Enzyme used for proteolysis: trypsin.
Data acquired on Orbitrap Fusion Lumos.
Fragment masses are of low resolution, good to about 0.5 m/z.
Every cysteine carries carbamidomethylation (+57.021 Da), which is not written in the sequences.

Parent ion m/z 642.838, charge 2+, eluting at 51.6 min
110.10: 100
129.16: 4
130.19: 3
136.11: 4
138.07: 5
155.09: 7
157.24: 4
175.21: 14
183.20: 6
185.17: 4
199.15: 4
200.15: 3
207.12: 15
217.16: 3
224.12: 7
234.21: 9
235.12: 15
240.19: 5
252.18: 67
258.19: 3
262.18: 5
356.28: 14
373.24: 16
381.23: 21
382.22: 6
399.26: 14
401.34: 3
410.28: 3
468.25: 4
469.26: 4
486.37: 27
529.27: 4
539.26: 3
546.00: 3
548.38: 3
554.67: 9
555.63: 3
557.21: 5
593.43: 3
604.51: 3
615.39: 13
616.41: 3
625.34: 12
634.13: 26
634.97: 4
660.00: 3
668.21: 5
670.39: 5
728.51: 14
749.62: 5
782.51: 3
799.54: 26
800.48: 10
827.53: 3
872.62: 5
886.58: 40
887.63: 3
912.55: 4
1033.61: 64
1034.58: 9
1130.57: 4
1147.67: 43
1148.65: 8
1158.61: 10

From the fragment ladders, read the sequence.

The precursor at m/z 642.838 with charge 2+ has a neutral mass of 1283.661 Da.

y series, read from the C-terminus, starting from water plus a proton (19.018):
y1 175.21: +156.19 = R
y3 373.24: +198.03 = a gap, perhaps P + T, or V + V
y5 615.39: +242.15 = a gap, perhaps E + L/I, or K/Q + N
y6 728.51: +113.12 = L/I
y7 799.54: +71.03 = A
y8 886.58: +87.04 = S
y9 1033.61: +147.03 = F
y10 1147.67: +114.06 = N
From the end of the y ladder to the whole peptide (MH+): 137.00 = H

b-ion ladder, read starting at the N-terminus, from a single proton (1.007):
b2 252.18: +251.17 = a gap, perhaps H + N
b3 399.26: +147.08 = F
b5 557.21: +157.95 = a gap, perhaps A + S, or G + T
b6 670.39: +113.18 = L/I
b8 912.55: +242.16 = a gap, perhaps E + L/I, or K/Q + N
Whole peptide (MH+, less water) minus the last b ion: 354.11 = a gap (residues unknown)

Putting the steps together: HNFSAL<gap 242.16><gap 198.03>R. This is not a full sequence. L = Leu or Ile.

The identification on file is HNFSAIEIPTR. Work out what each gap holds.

EI accounts for the 242.16 gap (calc. 242.127).
PT accounts for the 198.03 gap (calc. 198.100).
Whole peptide: calculated 1283.662 Da, measured 1283.661.

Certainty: 99%
Fragment assignments: y1-H2O (157.24), y1 (175.21), a2 (224.12), b2-H2O (234.21), b2-NH3 (235.12), b2 (252.18), y2-H2O (258.19), y3-NH3 (356.28), y3 (373.24), b3-H2O (381.23), b3 (399.26), b4-H2O (468.25), b4-NH3 (469.26), y4 or b4 (486.37), b5-H2O (539.26), b5 (557.21), y5 (615.39), y5 isotope (616.41), precursor-H2O++ (634.13), b6 (670.39), y6 (728.51), y7 (799.54), y7 isotope (800.48), y8 (886.58), y8 isotope (887.63), b8 (912.55), y9 (1033.61), y9 isotope (1034.58), y10-NH3 (1130.57), y10 (1147.67), y10 isotope (1148.65)